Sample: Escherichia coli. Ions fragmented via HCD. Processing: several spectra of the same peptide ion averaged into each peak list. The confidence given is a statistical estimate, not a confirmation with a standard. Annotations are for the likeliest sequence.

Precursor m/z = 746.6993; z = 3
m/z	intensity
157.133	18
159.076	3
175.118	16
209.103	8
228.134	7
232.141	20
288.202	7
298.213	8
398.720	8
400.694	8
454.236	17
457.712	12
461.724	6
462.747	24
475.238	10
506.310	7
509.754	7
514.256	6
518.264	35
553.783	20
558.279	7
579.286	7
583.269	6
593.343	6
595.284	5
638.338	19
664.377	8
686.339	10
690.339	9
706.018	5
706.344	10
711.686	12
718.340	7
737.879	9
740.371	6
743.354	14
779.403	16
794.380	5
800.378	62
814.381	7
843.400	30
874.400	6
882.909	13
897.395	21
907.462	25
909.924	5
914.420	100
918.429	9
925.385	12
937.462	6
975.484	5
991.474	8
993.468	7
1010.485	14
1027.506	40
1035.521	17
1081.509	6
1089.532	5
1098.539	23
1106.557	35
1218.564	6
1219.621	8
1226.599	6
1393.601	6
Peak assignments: 157.133 [a2], 175.118 [y1], 232.141 [y2], 298.213 [b3], 454.236 [b9++], 475.238 [y4], 506.310 [b5], 509.754 [b10-NH3++], 518.264 [b10++], 553.783 [b11++], 593.343 [b6], 664.377 [b7], 779.403 [b8], 814.381 [y15-H2O++], 907.462 [b9], 1035.521 [b10], 1089.532 [b11-NH3], 1106.557 [b11]
Candidates:
#1 LAIAHSADQQALNGGQM(cam)GWGR	confident
Chemical formula: C94H148N32O30S; Organism: Escherichia coli; Residues the ladder does not order: L1-I3, A4-H5, L12-M17, G18-W19